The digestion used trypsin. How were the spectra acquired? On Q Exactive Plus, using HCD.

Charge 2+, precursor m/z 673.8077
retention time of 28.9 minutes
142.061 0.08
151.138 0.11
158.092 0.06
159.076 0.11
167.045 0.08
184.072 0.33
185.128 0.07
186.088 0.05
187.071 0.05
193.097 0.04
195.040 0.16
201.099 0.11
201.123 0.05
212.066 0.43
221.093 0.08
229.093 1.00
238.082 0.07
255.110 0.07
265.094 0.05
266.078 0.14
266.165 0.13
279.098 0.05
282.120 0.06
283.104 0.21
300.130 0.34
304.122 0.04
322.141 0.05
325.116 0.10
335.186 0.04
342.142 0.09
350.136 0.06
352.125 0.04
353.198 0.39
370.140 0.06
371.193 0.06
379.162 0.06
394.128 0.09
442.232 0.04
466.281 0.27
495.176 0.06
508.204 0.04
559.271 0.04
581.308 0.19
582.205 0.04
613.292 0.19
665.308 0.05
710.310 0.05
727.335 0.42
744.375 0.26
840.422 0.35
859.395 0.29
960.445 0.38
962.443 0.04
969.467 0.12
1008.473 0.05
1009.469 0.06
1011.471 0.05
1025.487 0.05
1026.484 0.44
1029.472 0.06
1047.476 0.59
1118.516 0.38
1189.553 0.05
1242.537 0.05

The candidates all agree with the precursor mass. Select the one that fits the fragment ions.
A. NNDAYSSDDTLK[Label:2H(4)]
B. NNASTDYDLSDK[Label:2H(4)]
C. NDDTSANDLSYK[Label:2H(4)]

Chosen: B (NNASTDYDLSDK[Label:2H(4)]). Matching the b and y ions to the spectrum gives 3 for A, 12 for B and 2 for C.

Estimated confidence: 99%
What each peak is: 151.138 (y1), 158.092 (internal NA-28), 159.076 (internal AS), 186.088 (internal NA), 201.099 (a2), 201.123 (internal LS), 212.066 (b2-17), 229.093 (b2), 266.165 (y2), 279.098 (internal DY), 282.120 (b3-18), 283.104 (b3-17), 300.130 (b3), 335.186 (y3-18), 353.198 (y3), 370.140 (b4-17), 466.281 (y4), 581.308 (y5), 744.375 (y6), 859.395 (y7), 960.445 (y8), 1029.472 (y9-18), 1047.476 (y9), 1118.516 (y10)